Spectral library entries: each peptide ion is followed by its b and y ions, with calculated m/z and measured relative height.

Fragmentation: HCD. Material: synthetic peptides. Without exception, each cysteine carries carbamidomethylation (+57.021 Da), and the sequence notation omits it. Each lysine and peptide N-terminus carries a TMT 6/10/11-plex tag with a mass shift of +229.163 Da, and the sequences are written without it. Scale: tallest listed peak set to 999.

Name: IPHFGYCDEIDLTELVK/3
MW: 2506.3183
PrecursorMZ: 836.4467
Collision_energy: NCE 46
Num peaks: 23
289.187 490 b3^2
343.254 999 b1
362.721 130 b4^2
376.276 699 y1
391.232 490 b5^2
440.307 280 b2
472.763 90 b6^2
475.344 360 y2
552.779 50 b7^2
577.366 539 b3
588.428 190 y3
610.292 300 b8^2
674.813 70 b9^2
717.471 100 y4
724.434 70 b4
781.456 80 b5
788.869 20 b11^2
818.518 90 y5
931.603 20 y6
944.519 30 b6
1046.630 10 y7
1219.577 20 b8
1348.619 20 b9

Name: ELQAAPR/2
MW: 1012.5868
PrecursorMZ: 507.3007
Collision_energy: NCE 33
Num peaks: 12
175.119 288 y1
272.172 206 y2
343.209 82 y3
359.213 391 b1
414.246 124 y4
472.297 216 b2
542.305 155 y5
600.355 412 b3
655.389 402 y6
671.393 721 b4
742.430 999 b5
839.482 41 b6

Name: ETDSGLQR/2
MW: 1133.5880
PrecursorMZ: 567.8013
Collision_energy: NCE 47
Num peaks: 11
175.119 999 y1
303.178 80 y2
359.213 330 b1
460.260 140 b2
473.283 70 y4
560.315 869 y5
575.287 729 b3
662.319 280 b4
719.341 889 b5
776.390 120 y7
832.425 140 b6

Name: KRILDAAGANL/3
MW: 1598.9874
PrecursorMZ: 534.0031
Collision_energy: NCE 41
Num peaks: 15
132.102 120 y1
246.145 40 y2
294.218 30 b1^2
372.268 90 b2^2
428.810 30 b3^2
485.352 70 b4^2
542.866 999 b5^2
578.384 250 b6^2
587.428 20 b1
613.903 280 b7^2
642.414 599 b8^2
677.932 90 b9^2
734.954 60 b10^2
1084.724 20 b5
1283.820 10 b8

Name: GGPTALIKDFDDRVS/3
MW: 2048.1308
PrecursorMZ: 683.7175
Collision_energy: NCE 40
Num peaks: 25
106.050 20 y1
205.118 50 y2
287.192 150 b1
344.213 220 b2
361.219 669 y3
441.266 10 b3
476.246 999 y4
542.314 170 b4
591.273 40 y5
598.892 150 b8^2
605.817 30 y8^2
613.351 460 b5
656.405 360 b9^2
662.359 30 y9^2
718.901 20 y10^2
726.435 270 b6
729.940 40 b10^2
738.342 290 y6
754.420 30 y11^2
787.453 300 b11^2
839.519 120 b7
844.967 220 b12^2
881.980 30 y14^2
1210.627 30 y8
1323.711 20 y9

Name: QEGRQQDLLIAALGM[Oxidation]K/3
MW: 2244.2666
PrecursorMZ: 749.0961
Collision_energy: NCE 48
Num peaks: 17
350.701 100 b4^2
358.229 190 b1
376.276 250 y1
414.730 40 b5^2
478.759 50 b6^2
487.271 220 b2
536.273 999 b7^2
544.293 80 b3
580.333 20 y3
592.815 190 b8^2
649.357 180 b9^2
705.899 60 b10^2
741.417 40 b11^2
828.453 10 b5
1071.538 100 b7
1184.622 20 b8
1297.706 20 b9

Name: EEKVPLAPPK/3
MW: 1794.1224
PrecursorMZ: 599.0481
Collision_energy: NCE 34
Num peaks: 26
237.168 40 y2^2
285.694 340 y3^2
321.213 10 y4^2
359.213 50 b1
376.276 360 y1
423.260 260 b3^2
426.281 20 y6^2
472.794 869 b4^2
473.328 340 y2
488.255 60 b2
521.321 150 b5^2
570.381 999 y3
577.863 829 b6^2
613.381 919 b7^2
641.418 310 y4
654.444 30 y8^2
661.908 30 b8^2
718.966 30 y9^2
754.502 20 y5
845.513 50 b3
851.555 200 y6
944.582 70 b4
950.624 10 y7
1041.635 10 b5
1154.719 20 b6
1225.756 50 b7

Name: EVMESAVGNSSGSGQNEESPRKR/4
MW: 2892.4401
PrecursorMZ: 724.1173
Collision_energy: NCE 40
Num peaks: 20
175.119 422 y1
359.213 322 b1
393.269 44 y4^2
436.785 155 y5^2
458.281 721 b2
501.306 111 y6^2
532.377 67 y2
589.322 755 b3
715.389 244 y10^2
718.364 799 b4
758.905 244 y11^2
805.396 999 b5
830.932 488 y13^2
874.448 300 y14^2
876.433 932 b6
931.469 211 y15^2
959.980 666 y16^2
975.502 166 b7
1009.514 100 y17^2
1032.523 133 b8

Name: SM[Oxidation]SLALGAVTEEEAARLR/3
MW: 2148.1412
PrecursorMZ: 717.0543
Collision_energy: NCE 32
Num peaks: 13
175.119 999 y1
293.693 500 y5^2
358.214 500 y6^2
422.735 500 y7^2
537.781 250 y9^2
735.391 749 b5
799.947 500 y15^2
843.463 500 y16^2
905.496 250 b7
931.480 250 b16^2
976.534 500 b8
988.022 500 b17^2
1074.554 500 y9

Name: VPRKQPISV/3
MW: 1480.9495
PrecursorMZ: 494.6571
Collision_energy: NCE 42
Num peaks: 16
118.086 118 y1
205.118 276 y2
291.700 105 b3^2
318.202 26 y3
329.239 999 b1
415.255 92 y4
426.291 26 b2
470.329 473 b4^2
528.840 26 y7^2
534.358 39 b5^2
577.366 329 y8^2
582.393 92 b3
582.885 53 b6^2
639.427 13 b7^2
900.572 26 y6
1153.725 26 y8

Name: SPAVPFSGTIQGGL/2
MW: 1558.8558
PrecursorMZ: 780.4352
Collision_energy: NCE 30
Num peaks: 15
132.102 30 y1
189.123 40 y2
246.145 30 y3
317.202 70 b1
374.203 90 y4
485.292 150 b3
487.287 10 y5
584.361 999 b4
732.389 20 y8
828.482 120 b6
915.514 60 b7
972.535 50 b8
976.510 80 y10
1073.583 140 b9
1186.667 100 b10

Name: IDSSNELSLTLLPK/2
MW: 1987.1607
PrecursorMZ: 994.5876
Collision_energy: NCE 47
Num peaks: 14
343.254 360 b1
376.276 430 y1
458.281 779 b2
473.328 999 y2
545.313 190 b3
586.413 50 y3
632.345 170 b4
699.497 10 y4
746.388 330 b5
875.431 559 b6
988.515 170 b7
1075.547 140 b8
1188.631 30 b9
1289.679 10 b10